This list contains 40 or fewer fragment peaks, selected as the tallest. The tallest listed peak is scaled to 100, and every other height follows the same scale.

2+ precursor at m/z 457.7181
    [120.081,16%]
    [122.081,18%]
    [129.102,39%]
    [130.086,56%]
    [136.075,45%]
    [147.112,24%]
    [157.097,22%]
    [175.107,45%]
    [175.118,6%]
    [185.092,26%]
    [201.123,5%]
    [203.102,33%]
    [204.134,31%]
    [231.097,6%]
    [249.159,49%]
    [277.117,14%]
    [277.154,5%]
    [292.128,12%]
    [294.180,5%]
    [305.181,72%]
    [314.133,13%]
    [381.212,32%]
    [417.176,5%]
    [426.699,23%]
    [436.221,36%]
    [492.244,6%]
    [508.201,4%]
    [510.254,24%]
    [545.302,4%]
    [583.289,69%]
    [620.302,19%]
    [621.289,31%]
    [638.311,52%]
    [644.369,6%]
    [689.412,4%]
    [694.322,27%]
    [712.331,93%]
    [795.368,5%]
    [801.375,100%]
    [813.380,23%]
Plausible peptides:
- TTEFMTGK - 99%
PTMs: none
Molecular formula: C39H63N9O14S
Monoisotopic mass: 913.4215 Da
Error: +0.1 ppm
Source protein: Uncharacterized protein (SS50377_11905, V6LUQ4)
Position in protein: 264-271
Taxon: Spironucleus salmonicida
Measured neutral mass: 913.422 Da
Fragment annotation: 120.081 is imm. F, 129.102 is y1-H2O, 130.086 is y1-NH3, 147.112 is y1, 175.107 is a2, 185.092 is b2-H2O, 203.102 is b2, 204.134 is y2, 231.097 is int TE, 277.117 is int EF, 305.181 is y3, 314.133 is b3-H2O, 436.221 is y4, 583.289 is y5, 694.322 is y6-H2O, 712.331 is y6, 795.368 is y7-H2O, 813.380 is y7

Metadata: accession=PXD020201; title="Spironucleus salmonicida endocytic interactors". Species: Spironucleus salmonicida. Recorded for this sample: extract: native anti-HA co-immunoprecipitation eluate. Digestion of the proteins employed trypsin. Spectrometer: Orbitrap Fusion Lumos.